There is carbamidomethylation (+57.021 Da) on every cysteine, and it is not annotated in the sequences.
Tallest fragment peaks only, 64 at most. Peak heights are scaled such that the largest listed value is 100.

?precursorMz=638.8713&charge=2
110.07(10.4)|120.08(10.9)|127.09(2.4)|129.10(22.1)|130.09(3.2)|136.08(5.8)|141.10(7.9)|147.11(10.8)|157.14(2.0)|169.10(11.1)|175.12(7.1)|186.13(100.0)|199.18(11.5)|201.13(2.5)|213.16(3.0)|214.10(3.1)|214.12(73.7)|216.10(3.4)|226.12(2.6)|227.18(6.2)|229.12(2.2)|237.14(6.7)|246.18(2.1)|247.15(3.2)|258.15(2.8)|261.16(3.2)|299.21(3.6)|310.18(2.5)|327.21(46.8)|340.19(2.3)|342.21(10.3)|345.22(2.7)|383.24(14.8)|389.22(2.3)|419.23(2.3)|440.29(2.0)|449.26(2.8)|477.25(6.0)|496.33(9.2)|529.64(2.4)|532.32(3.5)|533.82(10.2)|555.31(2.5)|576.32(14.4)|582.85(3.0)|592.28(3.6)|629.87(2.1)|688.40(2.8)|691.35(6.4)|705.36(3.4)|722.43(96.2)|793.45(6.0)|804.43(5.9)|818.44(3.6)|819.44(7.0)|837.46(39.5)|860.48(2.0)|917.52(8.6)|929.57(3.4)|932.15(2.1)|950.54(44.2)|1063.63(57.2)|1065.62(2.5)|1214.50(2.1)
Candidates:
* NVLLDPELHVK: secure, 99%
Intensity explained: 81%; Backbone bonds with an ion: 8 of 10; From protein: Receptor-interacting serine/threonine-protein kinase 3 (RIPK3, Q9Y572); Protein positions: 147-157; Taxon: Homo sapiens
Fragment matches: 186.13: a2; 722.43: y6; 214.12: b2; 1063.63: y9; 327.21: b3; 950.54: y8; 837.46: y7; 129.10: y1-H2O; 383.24: y3; 576.32: int(PELHV); 199.18: int(LL-CO); 147.11: y1; 110.07: imm(H); 342.21: int(LLD); 496.33: y4; 819.44: y7-H2O; 237.14: int(HV); 227.18: int(LL); 477.25: int(PELH); 299.21: a3; 532.32: y9++; 130.09: y1-NH3; 213.16: int(VL); 310.18: b3-NH3; 555.31: b5; 201.13: int(LD-CO); 419.23: y7++; 340.19: int(PEL); 229.12: int(LD); 246.18: y2; 629.87: precursor-H2O++; 440.29: b4

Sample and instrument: The analysed material came from Homo sapiens. MS2 fragmentation method: HCD.